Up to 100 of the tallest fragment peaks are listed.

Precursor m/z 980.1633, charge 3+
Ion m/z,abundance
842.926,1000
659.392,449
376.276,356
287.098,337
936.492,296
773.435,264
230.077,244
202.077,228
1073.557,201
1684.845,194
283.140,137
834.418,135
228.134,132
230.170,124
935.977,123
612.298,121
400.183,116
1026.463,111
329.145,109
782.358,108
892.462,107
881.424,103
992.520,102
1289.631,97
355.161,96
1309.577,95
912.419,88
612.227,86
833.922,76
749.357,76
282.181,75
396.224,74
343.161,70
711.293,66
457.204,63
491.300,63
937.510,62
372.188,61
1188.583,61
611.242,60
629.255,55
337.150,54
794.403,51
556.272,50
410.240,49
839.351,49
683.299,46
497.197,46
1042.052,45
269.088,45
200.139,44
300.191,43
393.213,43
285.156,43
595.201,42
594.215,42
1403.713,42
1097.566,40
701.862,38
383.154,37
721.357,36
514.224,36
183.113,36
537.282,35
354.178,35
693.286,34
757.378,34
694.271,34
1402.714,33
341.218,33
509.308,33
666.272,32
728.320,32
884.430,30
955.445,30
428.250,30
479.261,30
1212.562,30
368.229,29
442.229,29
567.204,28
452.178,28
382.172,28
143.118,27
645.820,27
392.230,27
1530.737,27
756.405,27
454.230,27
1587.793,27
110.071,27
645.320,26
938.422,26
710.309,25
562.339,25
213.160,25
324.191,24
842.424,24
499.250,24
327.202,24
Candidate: DNGINDVQVISVPGQLTDHYNPADK[+229.1629]
Conf.: secure
Lower-ranked matches: none in contention
Formula: C124[13C]4H201N34[15N]O44; Theoretical neutral mass: 2937.4671 Da; Mass error: +0.3 ppm; Explained intensity: 78%; Bond coverage: 22 of 24; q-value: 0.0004; Neutral mass: 2937.468 Da; Order not shown by the fragments: D1-N2, G14-Q15
Interpreted peaks: 110.07 (imm. H), 200.14 (internal IN-CO), 213.16 (internal VI), 228.13 (internal IN), 230.08 (b2), 230.17 (cleaved tag), 269.09 (b3-H2O), 282.18 (internal VIS-H2O), 283.14 (internal PGQ), 285.16 (internal NGI), 287.10 (b3), 300.19 (internal VIS), 327.20 (internal VQV), 329.15 (internal NDV), 341.22 (internal QVI), 343.16 (internal IND), 372.19 (a4), 376.28 (y1), 382.17 (b4-H2O), 383.15 (b4-NH3), 396.22 (internal PGQL), 400.18 (b4), 428.25 (internal QVIS), 442.23 (internal INDV), 457.20 (internal NDVQ), 491.30 (y2), 497.20 (b5-NH3), 514.22 (b5), 537.28 (y7(2+)), 562.34 (y3), 611.24 (b6-H2O), 612.23 (b6-NH3), 612.30 (internal PGQLTD), 629.26 (b6), 645.32 (y9(2+)), 645.82 (y9(2+) 13C), 659.39 (y4), 701.86 (y10(2+)), 710.31 (b7-H2O), 711.29 (b7-NH3), 728.32 (b7), 756.41 (y5-NH3), 757.38 (y11-NH3(2+)), 773.44 (y5), 794.40 (y12(2+)), 833.92 (y13-H2O(2+)), 834.42 (y13-NH3(2+)), 839.35 (b8-NH3), 842.93 (y13(2+)), 892.46 (y14(2+)), 935.98 (y15(2+)), 936.49 (y6), 938.42 (b9-NH3), 955.45 (b9), 992.52 (y16(2+)), 1042.05 (y17(2+)), 1073.56 (y7), 1097.57 (y18-NH3(2+)), 1188.58 (y8), 1289.63 (y9), 1402.71 (y10), 1403.71 (y24-NH3(2+)), 1587.79 (y12), 1684.85 (y13)

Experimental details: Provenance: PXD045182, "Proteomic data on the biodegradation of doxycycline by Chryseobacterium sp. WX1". The analysed material came from Chryseobacterium sp. P567. Proteins were subjected to digestion with trypsin. MS/MS on Orbitrap Exploris 480, fragmentation by HCD.